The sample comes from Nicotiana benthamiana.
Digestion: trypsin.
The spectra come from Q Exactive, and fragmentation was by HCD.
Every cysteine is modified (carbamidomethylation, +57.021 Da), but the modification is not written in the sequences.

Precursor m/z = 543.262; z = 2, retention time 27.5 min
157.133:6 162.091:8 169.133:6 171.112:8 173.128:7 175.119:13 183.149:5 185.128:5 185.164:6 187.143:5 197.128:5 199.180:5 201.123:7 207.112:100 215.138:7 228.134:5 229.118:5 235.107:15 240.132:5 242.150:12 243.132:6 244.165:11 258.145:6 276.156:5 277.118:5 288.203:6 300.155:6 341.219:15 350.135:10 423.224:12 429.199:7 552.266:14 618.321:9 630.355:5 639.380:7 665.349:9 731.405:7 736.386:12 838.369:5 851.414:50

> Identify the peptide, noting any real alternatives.
#1 SFDAIEFEK: 0.99

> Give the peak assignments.
| m/z | ion |
|---|---|
| 157.133 | AI-CO internal |
| 185.128 | AI internal |
| 207.112 | a2 |
| 215.138 | IE-CO internal |
| 235.107 | b2 |
| 243.132 | IE internal |
| 258.145 | y2-H2O |
| 276.156 | y2 |
| 277.118 | EF internal |
| 300.155 | DAI internal |
| 350.135 | b3 |
| 423.224 | y3 |
| 429.199 | DAIE internal |
| 552.266 | y4 |
| 665.349 | y5 |
| 736.386 | y6 |
| 851.414 | y7 |

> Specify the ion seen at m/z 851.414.
The peak at m/z 851.414 is y7: the last 7 residues (DAIEFEK), charge 1+.